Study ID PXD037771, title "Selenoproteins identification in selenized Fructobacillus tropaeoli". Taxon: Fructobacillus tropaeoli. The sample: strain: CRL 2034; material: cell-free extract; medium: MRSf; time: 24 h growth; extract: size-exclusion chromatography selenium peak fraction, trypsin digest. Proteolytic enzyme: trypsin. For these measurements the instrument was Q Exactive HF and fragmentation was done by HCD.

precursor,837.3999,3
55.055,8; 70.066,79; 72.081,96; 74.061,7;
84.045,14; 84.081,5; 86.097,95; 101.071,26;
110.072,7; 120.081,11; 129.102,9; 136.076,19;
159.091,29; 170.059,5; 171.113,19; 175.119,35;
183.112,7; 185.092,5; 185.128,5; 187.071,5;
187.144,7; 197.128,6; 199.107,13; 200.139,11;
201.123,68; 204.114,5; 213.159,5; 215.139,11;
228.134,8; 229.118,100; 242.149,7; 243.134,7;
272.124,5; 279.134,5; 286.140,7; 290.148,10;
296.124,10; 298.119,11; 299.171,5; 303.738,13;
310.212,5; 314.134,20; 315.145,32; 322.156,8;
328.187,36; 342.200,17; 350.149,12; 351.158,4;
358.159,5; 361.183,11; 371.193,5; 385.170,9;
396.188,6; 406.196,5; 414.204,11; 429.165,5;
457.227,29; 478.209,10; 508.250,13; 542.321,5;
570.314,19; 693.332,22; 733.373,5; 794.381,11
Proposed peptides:
* DLVELYWQVADPTDATGQFADR (very high)
Modified residues: none; Calculated monoisotopic mass: 2509.1761 Da; Error: +0.7 ppm; Matched intensity: 87%; Backbone bonds with an ion: 11 of 21; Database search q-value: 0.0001; From protein: Peptide methionine sulfoxide reductase MsrA (msrA, A0A3F3HDE3); Organism: Fructobacillus tropaeoli; Neutral mass: 2509.178 Da
Annotation: 70.066 is imm(P), 72.081 is imm(V), 74.061 is imm(T), 84.045 is imm(E-18), 86.097 is imm(L/I), 101.071 is imm(Q), 120.081 is imm(F), 136.076 is imm(Y), 159.091 is imm(W), 171.113 is int VA, 175.119 is y1, 187.071 is int AD, 199.107 is int PT, 200.139 is int QV-28, 201.123 is a2, 213.159 is int LV, 215.139 is int EL-28, 228.134 is int QV, 229.118 is b2, 243.134 is int EL, 286.140 is int VAD, 290.148 is y2, 296.124 is int DPT-18, 299.171 is int QVA, 314.134 is int DPT, 315.145 is int WQ, 322.156 is int YW-28, 328.187 is b3, 342.200 is int LVE, 350.149 is int YW, 361.183 is y3, 385.170 is int ADPT, 406.196 is int ELY, 429.165 is int DPTD, 457.227 is b4, 478.209 is int YWQ, 508.250 is y4, 542.321 is a5, 570.314 is b5, 693.332 is y6, 733.373 is b6, 794.381 is y7